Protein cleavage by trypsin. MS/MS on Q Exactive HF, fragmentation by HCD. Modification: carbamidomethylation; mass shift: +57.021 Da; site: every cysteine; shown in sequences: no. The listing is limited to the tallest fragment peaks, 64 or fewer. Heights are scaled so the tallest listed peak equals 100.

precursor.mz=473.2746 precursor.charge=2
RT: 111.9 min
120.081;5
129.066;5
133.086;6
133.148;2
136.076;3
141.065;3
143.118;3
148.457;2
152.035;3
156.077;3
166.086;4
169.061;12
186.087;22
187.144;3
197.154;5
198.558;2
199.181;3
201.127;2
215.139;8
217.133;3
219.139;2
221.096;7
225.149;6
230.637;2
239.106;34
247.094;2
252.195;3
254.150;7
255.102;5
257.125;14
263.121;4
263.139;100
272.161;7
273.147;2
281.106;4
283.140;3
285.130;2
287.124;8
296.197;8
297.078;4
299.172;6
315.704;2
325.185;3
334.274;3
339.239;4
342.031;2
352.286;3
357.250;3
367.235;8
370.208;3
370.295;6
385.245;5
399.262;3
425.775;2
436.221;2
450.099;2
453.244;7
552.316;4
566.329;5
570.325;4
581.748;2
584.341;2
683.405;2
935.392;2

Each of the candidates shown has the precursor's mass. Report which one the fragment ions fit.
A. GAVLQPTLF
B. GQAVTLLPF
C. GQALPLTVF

GQAVTLLPF, labeled B. In terms of matched b and y ions, the counts are 3 for A, 6 for B and 4 for C.

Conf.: secure, 98%
Matched peaks: 120.081 (imm. F) | 166.086 (y1) | 169.061 (b2-NH3) | 186.087 (b2) | 187.144 (TL-CO internal) | 215.139 (TL internal) | 254.150 (AVT-H2O internal) | 257.125 (b3) | 263.139 (y2) | 272.161 (AVT internal) | 299.172 (QAV internal) | 385.245 (AVTL internal) | 552.316 (b6-H2O) | 570.325 (b6) | 683.405 (b7)